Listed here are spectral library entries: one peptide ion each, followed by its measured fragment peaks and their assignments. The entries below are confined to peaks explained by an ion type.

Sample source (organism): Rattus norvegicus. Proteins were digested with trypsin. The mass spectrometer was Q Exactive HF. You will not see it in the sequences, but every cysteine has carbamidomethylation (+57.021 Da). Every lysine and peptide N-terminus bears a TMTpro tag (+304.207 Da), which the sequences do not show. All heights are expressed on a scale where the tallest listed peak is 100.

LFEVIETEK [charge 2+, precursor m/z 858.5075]
120.0808, Intensität 12 [immonium F]
201.1233, Intensität 5 [internal-EV-CO]
229.1183, Intensität 4 [internal-EV]
277.1184, Intensität 4 [internal-FE]
305.2146, Intensität 37 [intact tag]
376.1865, Intensität 4 [internal-FEV]
390.3039, Intensität 28 [a1]
418.2987, Intensität 74 [b1]
451.3201, Intensität 47 [y1]
537.3737, Intensität 6 [a2]
565.3674, Intensität 33 [b2]
580.3629, Intensität 24 [y2]
666.4155, Intensität 13 [a3]
681.4109, Intensität 51 [y3]
694.4105, Intensität 100 [b3]
765.4834, Intensität 15 [a4]
792.4388, Intensität 5 [y4-H2O]
793.4795, Intensität 96 [b4]
810.4535, Intensität 55 [y4]
878.5674, Intensität 6 [a5]
906.5631, Intensität 27 [b5]
907.5659, Intensität 30 [b5 M+1]
923.5373, Intensität 54 [y5]
1007.6103, Intensität 5 [a6]
1022.6059, Intensität 28 [y6]
1035.6061, Intensität 49 [b6]
1118.6449, Intensität 7 [b7-H2O]
1133.6429, Intensität 4 [y7-H2O]
1136.6541, Intensität 18 [b7]
1151.6483, Intensität 22 [y7]
1247.6859, Intensität 10 [b8-H2O]
1265.6967, Intensität 16 [b8]
1280.7083, Intensität 4 [y8-H2O]
1298.7181, Intensität 35 [y8]
Conf.: almost certain

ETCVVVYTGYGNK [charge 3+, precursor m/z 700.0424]
136.0757, Intensität 37 [immonium Y]
193.0972, Intensität 4 [internal-GY-CO]
221.0922, Intensität 2 [internal-GY]
235.1442, Intensität 2 [internal-VY-CO]
237.1236, Intensität 2 [internal-YT-CO]
247.1079, Intensität 2 [internal-YT-H2O]
263.1383, Intensität 2 [internal-VY]
265.1186, Intensität 4 [internal-YT]
304.1295, Intensität 4 [internal-YTG-H2O]
305.2146, Intensität 9 [intact tag]
322.1401, Intensität 2 [internal-YTG]
434.2573, Intensität 5 [b1]
451.3202, Intensität 23 [y1]
517.2947, Intensität 2 [b2-H2O]
535.3050, Intensität 6 [b2]
548.3369, Intensität 2 [y2-NH3]
565.3635, Intensität 16 [y2]
605.3607, Intensität 3 [y3-NH3]
622.3851, Intensität 40 [y3]
667.3408, Intensität 4 [a3]
677.3242, Intensität 5 [b3-H2O]
695.3356, Intensität 46 [b3]
766.4097, Intensität 12 [a4]
785.4482, Intensität 16 [y4]
794.4038, Intensität 100 [b4]
825.4439, Intensität 3 [y5-NH3]
842.4697, Intensität 26 [y5]
865.4778, Intensität 5 [a5]
893.4720, Intensität 89 [b5]
925.5048, Intensität 2 [y6-H2O]
926.4968, Intensität 2 [y6-NH3]
943.5178, Intensität 16 [y6]
964.5494, Intensität 2 [a6]
992.5414, Intensität 19 [b6]
993.5438, Intensität 21 [b6 M+1]
1088.5668, Intensität 3 [y7-H2O]
1106.5819, Intensität 8 [y7]
1155.6046, Intensität 3 [b7]
1205.6522, Intensität 2 [y8]
Conf.: almost certain

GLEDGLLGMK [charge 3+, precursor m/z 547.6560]
305.2144, Intensität 9 [intact tag]
362.2360, Intensität 7 [b1]
447.3253, Intensität 6 [a2]
451.3199, Intensität 49 [y1]
475.3201, Intensität 47 [b2]
582.3606, Intensität 19 [y2]
604.3635, Intensität 11 [b3]
639.3822, Intensität 61 [y3]
719.3898, Intensität 20 [b4]
752.4660, Intensität 13 [y4]
776.4110, Intensität 100 [b5]
861.4998, Intensität 21 [a6]
871.4841, Intensität 4 [b6-H2O]
889.4949, Intensität 52 [b6]
Conf.: almost certain

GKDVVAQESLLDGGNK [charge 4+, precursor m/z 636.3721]
173.0557, Intensität 2 [internal-DG]
173.1284, Intensität 3 [internal-SL-CO]
200.1030, Intensität 6 [internal-AQ]
201.1233, Intensität 3 [internal-SL]
230.0772, Intensität 2 [internal-DGG]
258.1085, Intensität 3 [internal-QE]
305.2145, Intensität 9 [intact tag]
329.1460, Intensität 2 [internal-AQE]
451.3201, Intensität 21 [y1]
548.3374, Intensität 2 [y2-NH3]
565.3633, Intensität 12 [y2]
622.3846, Intensität 11 [y3]
662.3793, Intensität 4 [y4-NH3]
679.4060, Intensität 28 [y4]
776.4222, Intensität 4 [y5-H2O]
777.4057, Intensität 5 [y5-NH3]
794.4323, Intensität 36 [y5]
889.5067, Intensität 2 [y6-H2O]
890.4919, Intensität 2 [y6-NH3]
907.5162, Intensität 11 [y6]
909.5651, Intensität 22 [b3]
1008.6334, Intensität 52 [b4]
1079.7079, Intensität 7 [a5]
1107.7017, Intensität 100 [b5]
1150.7451, Intensität 3 [a6]
1178.7390, Intensität 78 [b6]
1278.8031, Intensität 7 [a7]
1306.7979, Intensität 45 [b7]
1407.8456, Intensität 5 [a8]
1435.8409, Intensität 38 [b8]
1494.8781, Intensität 7 [a9]
1504.8612, Intensität 74 [b9-H2O]
1522.8724, Intensität 61 [b9]
1607.9629, Intensität 5 [a10]
1617.9452, Intensität 16 [b10-H2O]
1635.9565, Intensität 11 [b10]
Conf.: almost certain